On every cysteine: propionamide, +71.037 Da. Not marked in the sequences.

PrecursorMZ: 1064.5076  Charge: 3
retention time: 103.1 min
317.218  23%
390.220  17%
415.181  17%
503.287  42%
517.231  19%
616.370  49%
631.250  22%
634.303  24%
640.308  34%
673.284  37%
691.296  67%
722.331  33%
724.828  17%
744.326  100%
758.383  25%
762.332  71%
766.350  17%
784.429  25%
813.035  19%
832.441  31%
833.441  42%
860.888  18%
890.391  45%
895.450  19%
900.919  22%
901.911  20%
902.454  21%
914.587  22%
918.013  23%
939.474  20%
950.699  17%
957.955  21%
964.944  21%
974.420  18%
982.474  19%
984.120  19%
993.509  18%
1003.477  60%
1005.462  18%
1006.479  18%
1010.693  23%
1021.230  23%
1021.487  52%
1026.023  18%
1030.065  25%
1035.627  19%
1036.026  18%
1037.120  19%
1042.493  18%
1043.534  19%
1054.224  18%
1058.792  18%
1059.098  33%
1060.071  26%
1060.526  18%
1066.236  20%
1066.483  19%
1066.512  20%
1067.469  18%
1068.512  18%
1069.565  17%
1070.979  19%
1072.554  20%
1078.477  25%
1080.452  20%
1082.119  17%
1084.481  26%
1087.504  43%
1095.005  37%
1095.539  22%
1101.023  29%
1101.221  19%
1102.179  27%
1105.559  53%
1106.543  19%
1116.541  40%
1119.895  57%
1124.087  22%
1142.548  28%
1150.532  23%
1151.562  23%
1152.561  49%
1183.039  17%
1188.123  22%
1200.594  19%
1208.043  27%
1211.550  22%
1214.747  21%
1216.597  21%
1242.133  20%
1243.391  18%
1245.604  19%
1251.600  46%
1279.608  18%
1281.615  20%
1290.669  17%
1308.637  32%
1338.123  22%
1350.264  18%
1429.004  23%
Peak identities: y3 at 317.218, y5 at 503.287, y6 at 616.370, y11^2+ at 640.308, b6-H2O at 673.284, b6 at 691.296, b7-H2O at 744.326, b7 at 762.332, y8 at 832.441, b8 at 890.391, y16^2+ at 900.919, y17^2+ at 964.944, b9 at 1003.477, y18^2+ at 1021.487, y19^2+ at 1095.005, y10 at 1105.559, y20-H2O^2+ at 1142.548, b10 at 1150.532, y20^2+ at 1151.562, b11-H2O at 1245.604, y11 at 1279.608
Candidates, best first: {"SEEMTLAQLFLQSEAAYCCVSELGELGK": 0.90}
Modifications: only the fixed ones; Molecular formula: C137H219N33O48S3; Monoisotopic mass: 3190.4872 Da; Mass error: +4.3 ppm; Explained intensity: 32%; Protein: V-type proton ATPase 116 kDa subunit a 1 (ATP6V0A1, Q93050); Protein's organism: Homo sapiens; Observed mass: 3190.501 Da; Order not shown by the fragments: S1-L6, S13-Y17, C19-V20, S21-E22, G24-E25, L26-K28

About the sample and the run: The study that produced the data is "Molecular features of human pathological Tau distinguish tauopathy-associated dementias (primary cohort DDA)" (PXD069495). The origin of the sample is Homo sapiens. The peptides result from digestion with trypsin. The measurements were made on timsTOF Pro.